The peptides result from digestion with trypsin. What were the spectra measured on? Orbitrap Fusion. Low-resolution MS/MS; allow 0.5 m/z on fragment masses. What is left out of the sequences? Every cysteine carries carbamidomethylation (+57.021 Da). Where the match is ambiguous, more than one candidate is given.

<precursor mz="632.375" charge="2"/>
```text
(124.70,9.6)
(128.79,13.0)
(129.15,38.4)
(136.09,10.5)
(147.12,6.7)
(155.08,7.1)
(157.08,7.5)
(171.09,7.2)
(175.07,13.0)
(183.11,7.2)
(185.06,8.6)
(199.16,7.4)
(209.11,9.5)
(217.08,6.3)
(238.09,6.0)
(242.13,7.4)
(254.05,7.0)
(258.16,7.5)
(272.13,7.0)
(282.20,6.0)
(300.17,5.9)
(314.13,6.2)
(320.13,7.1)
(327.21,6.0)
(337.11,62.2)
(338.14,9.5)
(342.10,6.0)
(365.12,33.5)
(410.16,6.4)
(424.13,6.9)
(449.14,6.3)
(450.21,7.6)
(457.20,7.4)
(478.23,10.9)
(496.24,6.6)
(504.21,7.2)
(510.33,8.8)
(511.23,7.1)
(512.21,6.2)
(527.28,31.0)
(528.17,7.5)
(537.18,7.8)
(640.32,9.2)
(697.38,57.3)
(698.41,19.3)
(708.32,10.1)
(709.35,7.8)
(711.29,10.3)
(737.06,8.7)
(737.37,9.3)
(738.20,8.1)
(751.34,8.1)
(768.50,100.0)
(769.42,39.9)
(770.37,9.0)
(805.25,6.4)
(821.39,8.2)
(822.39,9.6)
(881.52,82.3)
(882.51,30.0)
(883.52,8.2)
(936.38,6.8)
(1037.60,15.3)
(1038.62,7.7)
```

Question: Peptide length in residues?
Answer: Its length is 13 residues.

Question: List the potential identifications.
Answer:
1. EPGVIAGLPIAAR (confidence 99%)

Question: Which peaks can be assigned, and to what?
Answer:
y1-H2O	157.08
y1	175.07
a2	199.16
b2-H2O	209.11
y3-NH3	300.17
b4-H2O	365.12
b5-H2O	478.23
b5	496.24
y5	527.28
y5 isotope	528.17
y6	640.32
y7	697.38
y7 isotope	698.41
b8	737.37
y8-NH3	751.34
y8	768.50
y8 isotope	769.42
y9	881.52
y9 isotope	882.51
y11	1037.60
y11 isotope	1038.62

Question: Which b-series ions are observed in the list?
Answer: b5 and b8.

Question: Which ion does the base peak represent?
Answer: That's y8 at m/z 768.50, in other words the last 8 residues (AGLPIAAR), charge 1+.

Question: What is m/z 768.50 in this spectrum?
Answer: m/z 768.50 corresponds to y8, i.e. the last 8 residues (AGLPIAAR), charge 1+.

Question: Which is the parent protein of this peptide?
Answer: Probable nicotinate-nucleotide pyrophosphorylase [carboxylating] (Tery_4352, Q10WN0), residues 50 to 62.